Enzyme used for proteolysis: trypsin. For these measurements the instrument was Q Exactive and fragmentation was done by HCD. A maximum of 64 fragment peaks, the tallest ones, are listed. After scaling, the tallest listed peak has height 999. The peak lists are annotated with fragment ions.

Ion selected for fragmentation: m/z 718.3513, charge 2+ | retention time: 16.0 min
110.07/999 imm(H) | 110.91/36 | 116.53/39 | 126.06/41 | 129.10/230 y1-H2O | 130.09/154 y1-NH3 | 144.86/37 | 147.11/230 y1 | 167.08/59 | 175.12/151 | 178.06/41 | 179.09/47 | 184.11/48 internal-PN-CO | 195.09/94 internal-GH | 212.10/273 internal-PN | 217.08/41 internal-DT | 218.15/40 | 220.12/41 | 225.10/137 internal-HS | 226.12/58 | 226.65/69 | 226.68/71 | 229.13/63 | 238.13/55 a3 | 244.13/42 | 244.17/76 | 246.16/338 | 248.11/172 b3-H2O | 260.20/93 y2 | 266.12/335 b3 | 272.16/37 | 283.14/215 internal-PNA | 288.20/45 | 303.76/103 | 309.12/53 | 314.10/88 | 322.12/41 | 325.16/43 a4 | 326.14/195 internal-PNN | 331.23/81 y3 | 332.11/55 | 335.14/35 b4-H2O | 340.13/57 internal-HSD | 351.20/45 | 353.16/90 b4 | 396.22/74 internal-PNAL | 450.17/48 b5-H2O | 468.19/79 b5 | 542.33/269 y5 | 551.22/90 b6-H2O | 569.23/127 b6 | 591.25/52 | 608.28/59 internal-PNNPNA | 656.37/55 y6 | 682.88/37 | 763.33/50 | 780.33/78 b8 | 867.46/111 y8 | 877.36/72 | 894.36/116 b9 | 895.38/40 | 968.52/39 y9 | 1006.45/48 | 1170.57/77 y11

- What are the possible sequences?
  AGHSDTPNNPNALK
Probability: 99%